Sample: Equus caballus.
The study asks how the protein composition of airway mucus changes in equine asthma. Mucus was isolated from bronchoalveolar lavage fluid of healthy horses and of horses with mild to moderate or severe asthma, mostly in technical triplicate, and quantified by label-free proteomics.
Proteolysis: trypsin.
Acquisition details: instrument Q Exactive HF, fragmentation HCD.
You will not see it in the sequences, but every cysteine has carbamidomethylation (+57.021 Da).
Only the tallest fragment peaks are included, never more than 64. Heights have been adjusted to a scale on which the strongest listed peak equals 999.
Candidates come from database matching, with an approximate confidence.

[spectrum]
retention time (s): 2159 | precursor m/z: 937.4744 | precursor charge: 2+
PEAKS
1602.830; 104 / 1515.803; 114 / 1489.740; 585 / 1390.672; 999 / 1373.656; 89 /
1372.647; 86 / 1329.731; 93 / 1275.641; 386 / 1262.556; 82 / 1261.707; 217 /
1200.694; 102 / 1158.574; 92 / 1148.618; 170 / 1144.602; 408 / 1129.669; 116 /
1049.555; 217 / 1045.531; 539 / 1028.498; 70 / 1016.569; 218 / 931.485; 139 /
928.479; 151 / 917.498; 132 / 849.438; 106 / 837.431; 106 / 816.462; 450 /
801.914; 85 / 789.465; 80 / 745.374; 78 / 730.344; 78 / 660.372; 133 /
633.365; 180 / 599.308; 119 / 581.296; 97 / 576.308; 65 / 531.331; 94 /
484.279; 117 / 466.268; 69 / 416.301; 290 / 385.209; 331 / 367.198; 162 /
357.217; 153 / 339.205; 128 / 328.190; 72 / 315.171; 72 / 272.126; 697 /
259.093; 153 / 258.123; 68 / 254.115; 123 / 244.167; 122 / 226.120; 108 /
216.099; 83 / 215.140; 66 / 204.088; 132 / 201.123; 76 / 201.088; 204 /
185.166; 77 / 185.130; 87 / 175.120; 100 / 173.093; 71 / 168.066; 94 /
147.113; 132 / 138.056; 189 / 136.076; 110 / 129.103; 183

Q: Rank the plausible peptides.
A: EAALVDMVNDGVEDLRK
Est. probability: 99%

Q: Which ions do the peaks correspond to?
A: 129.103 [y1-H2O]; 147.113 [y1]; 173.093 [a2]; 185.130 [int. AL]; 201.088 [b2]; 254.115 [b3-H2O]; 272.126 [b3]; 328.190 [int. LVD]; 357.217 [a4]; 367.198 [b4-H2O]; 385.209 [b4]; 416.301 [y3]; 466.268 [b5-H2O]; 484.279 [b5]; 531.331 [y4]; 581.296 [b6-H2O]; 599.308 [b6]; 660.372 [y5]; 730.344 [b7]; 745.374 [y13++]; 801.914 [y14++]; 816.462 [y7]; 837.431 [y15++]; 928.479 [parent-H2O++]; 931.485 [y8]; 1028.498 [y9-NH3]; 1045.531 [y9]; 1144.602 [y10]; 1275.641 [y11]; 1372.647 [y12-H2O]; 1373.656 [y12-NH3]; 1390.672 [y12]; 1489.740 [y13]; 1602.830 [y14]

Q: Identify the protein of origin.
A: Glutathione S-transferase (LOC100053249, F7BU09), residues 86 to 102.

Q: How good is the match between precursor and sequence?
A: The calculated m/z comes out at 937.4698, for an error of +4.9 ppm.